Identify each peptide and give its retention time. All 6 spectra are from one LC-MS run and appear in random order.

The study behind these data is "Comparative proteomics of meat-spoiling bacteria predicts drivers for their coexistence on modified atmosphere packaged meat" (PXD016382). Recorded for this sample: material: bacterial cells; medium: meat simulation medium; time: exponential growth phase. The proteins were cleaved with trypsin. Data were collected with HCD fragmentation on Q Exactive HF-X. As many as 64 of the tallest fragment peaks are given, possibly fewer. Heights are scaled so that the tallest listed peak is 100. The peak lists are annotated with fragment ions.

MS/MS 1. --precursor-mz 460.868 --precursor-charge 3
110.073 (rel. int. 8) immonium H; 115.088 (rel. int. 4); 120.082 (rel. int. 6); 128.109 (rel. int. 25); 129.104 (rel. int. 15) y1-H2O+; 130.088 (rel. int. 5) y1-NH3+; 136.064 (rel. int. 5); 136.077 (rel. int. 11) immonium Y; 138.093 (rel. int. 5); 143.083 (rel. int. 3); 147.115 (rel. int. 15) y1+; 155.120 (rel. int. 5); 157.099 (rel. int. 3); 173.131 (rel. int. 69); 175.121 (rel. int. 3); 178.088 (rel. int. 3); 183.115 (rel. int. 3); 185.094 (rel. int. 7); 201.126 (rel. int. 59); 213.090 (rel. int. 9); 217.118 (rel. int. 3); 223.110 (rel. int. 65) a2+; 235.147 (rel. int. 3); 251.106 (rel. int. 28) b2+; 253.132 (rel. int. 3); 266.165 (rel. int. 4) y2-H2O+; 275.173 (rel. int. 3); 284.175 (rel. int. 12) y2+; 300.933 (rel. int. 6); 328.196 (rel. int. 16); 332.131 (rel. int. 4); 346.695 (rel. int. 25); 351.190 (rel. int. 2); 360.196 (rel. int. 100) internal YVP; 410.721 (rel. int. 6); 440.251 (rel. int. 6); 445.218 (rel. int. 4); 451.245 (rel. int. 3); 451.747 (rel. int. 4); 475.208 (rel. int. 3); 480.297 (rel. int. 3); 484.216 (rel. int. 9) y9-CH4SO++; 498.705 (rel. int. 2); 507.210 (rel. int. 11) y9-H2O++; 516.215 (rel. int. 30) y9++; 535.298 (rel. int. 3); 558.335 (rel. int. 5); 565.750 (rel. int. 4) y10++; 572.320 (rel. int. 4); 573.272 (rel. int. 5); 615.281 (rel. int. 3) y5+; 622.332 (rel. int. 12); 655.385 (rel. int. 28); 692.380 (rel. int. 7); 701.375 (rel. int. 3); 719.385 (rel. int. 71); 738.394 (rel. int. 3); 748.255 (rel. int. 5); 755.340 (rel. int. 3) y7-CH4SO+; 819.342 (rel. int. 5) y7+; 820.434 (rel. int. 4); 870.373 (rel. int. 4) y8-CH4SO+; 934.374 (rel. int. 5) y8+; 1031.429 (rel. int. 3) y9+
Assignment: SYVPDGM[Oxidation]SEDHK
Probability correct: 99%
Other contenders: n/a
Another precursor seems to contribute: VTPSM[Oxidation]LQK [z=2] - 201.126 b2+, 275.173 y2+, 535.298 y4+, 622.332 y5+, 719.385 y6+, 820.434 y7+
Retention time: 26.7 min

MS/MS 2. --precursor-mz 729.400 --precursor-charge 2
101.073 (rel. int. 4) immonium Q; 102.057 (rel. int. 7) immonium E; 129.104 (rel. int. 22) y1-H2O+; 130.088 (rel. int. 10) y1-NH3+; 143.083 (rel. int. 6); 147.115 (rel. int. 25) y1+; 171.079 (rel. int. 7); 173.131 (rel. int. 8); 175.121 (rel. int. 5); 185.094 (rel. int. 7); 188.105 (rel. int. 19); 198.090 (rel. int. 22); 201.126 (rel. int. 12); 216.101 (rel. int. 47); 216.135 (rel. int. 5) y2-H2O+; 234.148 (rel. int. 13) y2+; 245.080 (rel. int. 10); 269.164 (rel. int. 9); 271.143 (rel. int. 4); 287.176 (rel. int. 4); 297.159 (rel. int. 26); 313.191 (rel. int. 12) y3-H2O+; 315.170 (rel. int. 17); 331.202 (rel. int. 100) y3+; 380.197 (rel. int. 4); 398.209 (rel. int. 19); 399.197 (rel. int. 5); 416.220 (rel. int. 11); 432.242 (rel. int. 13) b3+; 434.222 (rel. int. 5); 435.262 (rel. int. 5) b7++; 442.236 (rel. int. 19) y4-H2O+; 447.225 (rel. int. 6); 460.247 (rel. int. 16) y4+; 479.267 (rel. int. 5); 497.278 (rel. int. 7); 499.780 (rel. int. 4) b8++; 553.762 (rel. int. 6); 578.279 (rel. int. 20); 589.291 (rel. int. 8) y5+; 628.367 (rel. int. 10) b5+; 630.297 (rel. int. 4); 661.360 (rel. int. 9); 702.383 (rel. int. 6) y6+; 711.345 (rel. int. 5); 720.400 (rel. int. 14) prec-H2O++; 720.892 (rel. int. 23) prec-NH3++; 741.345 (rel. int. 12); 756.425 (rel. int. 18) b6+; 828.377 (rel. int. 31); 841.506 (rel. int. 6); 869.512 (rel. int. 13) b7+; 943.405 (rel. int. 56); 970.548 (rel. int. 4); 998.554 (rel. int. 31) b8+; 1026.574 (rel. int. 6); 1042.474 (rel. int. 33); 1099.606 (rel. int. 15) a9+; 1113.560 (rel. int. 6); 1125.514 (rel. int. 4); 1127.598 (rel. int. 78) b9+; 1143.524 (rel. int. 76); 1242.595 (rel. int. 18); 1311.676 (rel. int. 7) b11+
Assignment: RFQPVQIEEPSK
Probability correct: 99%
Other contenders: n/a
Another precursor seems to contribute: NTVTVDSYGSGMAR [z=2] - 175.121 y1+, 216.101 b2+, 315.170 b3+, 416.220 b4+, 434.222 y4+, 578.279 y6+, 741.345 y7+, 828.377 y8+, 943.405 y9+, 1042.474 y10+, 1143.524 y11+, 1242.595 y12+
Retention time: 38.1 min

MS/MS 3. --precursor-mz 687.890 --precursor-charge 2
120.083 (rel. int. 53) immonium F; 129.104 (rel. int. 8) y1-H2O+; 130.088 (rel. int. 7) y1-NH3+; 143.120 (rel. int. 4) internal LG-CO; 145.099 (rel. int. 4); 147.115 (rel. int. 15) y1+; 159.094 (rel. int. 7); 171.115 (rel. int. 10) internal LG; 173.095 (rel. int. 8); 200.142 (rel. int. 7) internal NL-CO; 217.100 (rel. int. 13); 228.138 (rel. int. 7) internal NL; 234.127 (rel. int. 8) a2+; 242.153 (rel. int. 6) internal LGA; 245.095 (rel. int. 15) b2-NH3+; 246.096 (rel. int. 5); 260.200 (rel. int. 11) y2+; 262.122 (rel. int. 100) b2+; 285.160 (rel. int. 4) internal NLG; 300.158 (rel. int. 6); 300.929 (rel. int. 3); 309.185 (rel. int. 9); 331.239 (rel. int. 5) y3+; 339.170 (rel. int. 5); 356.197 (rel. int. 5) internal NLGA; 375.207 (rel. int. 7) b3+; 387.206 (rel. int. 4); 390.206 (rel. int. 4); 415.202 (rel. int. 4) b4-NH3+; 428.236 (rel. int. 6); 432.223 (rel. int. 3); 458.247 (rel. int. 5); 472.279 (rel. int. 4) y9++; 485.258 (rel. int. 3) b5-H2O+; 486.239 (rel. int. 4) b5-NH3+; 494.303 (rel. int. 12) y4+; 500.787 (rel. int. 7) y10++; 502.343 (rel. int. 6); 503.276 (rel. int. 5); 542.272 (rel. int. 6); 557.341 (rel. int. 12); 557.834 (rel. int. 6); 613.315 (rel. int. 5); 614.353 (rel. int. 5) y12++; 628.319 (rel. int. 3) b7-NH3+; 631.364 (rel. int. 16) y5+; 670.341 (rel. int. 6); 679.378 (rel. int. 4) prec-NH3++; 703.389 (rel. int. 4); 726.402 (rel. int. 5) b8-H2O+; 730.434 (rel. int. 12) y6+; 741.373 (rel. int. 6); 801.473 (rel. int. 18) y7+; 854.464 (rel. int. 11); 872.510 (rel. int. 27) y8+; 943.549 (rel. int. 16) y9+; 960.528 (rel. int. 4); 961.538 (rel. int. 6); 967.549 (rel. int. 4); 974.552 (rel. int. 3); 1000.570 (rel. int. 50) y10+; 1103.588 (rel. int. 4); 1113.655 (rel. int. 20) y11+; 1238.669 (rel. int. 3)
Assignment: FNLGAAAVHYAIK
Probability correct: 99%
Other contenders: n/a
Retention time: 48.3 min

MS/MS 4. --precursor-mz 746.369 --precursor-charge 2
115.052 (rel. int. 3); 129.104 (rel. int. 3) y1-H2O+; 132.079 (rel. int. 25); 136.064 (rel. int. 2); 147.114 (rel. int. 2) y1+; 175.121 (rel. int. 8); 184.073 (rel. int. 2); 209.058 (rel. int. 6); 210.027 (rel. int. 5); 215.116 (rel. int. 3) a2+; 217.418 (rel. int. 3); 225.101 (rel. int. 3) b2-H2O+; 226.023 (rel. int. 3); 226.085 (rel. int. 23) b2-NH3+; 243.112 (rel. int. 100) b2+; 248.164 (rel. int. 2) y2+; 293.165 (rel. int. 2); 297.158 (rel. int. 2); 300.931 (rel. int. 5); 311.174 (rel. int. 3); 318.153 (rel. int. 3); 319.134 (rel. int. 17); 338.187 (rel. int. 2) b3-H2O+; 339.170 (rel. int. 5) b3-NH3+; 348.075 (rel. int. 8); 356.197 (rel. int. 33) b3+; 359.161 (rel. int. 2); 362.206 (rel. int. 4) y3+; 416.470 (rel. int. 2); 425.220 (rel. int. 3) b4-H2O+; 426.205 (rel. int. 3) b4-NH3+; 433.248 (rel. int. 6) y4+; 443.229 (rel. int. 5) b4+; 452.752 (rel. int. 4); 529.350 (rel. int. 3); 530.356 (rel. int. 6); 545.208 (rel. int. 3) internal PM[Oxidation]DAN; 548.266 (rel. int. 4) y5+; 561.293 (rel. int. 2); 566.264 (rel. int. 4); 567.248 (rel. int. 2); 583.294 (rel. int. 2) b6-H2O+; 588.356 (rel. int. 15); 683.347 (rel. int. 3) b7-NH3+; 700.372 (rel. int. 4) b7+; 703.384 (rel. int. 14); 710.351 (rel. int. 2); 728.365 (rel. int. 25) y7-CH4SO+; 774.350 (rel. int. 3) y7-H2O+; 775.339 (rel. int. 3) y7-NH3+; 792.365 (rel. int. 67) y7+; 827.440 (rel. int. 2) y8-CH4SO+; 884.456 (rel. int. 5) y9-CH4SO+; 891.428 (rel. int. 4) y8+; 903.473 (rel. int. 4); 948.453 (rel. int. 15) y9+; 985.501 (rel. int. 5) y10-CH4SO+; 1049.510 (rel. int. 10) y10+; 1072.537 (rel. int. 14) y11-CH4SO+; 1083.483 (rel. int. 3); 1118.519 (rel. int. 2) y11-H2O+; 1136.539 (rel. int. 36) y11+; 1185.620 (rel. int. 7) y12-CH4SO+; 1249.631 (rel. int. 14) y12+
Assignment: NQISTGVPM[Oxidation]DANTK
Probability correct: 99%
Other contenders: n/a
Retention time: 31.2 min

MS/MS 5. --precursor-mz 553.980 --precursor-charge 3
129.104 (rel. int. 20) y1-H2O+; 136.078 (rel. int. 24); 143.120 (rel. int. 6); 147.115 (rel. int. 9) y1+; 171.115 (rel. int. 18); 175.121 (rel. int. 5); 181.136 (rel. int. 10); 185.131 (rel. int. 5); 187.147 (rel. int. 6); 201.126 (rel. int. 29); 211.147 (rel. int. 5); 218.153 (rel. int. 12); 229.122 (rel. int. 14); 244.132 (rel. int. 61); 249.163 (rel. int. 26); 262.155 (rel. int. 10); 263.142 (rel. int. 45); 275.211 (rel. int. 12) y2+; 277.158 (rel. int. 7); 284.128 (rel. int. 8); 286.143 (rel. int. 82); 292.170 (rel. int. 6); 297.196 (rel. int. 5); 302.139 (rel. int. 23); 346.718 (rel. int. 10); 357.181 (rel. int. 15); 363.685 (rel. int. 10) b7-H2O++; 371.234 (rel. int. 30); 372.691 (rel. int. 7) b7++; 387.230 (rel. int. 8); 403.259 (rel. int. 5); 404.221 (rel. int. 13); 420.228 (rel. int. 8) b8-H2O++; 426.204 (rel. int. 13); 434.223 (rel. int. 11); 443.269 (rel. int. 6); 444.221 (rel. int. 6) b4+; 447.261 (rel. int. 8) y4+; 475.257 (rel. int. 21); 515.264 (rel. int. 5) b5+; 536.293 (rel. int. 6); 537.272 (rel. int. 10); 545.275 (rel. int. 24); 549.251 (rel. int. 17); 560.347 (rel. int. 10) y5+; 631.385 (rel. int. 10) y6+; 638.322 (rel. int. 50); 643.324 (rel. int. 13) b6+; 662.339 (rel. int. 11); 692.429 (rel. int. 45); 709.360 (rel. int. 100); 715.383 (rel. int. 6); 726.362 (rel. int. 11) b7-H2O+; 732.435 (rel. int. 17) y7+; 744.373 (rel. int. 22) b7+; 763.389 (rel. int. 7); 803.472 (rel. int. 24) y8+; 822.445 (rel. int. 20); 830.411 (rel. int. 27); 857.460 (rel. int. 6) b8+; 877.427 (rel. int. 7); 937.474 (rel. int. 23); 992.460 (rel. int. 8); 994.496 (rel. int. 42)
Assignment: TRADAQTLATALGDKK
Probability correct: 99%
Other contenders: n/a
Another precursor seems to contribute: LGDIAYAGEAK [z=2] - 171.115 b2+, 218.153 y2+, 286.143 b3+, 404.221 y4+, 475.257 y5+, 638.322 y6+, 709.360 y7+, 822.445 y8+, 937.474 y9+, 994.496 y10+
Retention time: 37.7 min

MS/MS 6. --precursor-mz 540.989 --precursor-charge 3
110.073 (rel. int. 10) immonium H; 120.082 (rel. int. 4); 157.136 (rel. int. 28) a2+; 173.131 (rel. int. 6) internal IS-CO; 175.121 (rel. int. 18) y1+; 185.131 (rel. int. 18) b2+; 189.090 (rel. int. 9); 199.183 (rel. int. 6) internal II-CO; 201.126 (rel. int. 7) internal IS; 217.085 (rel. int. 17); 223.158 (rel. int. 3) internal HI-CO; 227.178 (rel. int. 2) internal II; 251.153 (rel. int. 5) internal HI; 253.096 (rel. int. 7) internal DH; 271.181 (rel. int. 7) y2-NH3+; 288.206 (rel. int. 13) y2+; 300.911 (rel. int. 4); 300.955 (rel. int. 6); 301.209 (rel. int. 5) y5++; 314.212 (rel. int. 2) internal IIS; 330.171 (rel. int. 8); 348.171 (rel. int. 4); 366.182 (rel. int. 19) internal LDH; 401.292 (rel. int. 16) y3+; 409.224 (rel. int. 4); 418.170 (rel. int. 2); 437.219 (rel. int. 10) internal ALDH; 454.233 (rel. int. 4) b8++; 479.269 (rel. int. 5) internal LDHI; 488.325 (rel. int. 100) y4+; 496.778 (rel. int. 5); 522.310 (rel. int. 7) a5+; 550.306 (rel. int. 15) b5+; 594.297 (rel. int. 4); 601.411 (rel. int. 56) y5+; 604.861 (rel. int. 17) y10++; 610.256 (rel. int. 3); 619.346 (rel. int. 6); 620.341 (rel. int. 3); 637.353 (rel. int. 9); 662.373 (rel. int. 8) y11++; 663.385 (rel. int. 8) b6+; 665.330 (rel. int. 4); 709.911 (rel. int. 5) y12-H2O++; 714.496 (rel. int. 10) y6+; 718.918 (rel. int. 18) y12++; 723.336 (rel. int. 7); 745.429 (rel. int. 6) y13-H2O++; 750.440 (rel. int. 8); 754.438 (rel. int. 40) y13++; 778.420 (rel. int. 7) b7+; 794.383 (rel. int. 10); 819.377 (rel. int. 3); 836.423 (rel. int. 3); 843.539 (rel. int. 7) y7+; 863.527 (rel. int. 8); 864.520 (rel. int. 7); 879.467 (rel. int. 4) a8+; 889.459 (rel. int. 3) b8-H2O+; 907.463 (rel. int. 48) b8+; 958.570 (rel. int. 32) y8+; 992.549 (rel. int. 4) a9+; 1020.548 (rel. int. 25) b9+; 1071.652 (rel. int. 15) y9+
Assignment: IALDHIDEIISIIR
Probability correct: 99%
Other contenders: n/a
Retention time: 62.3 min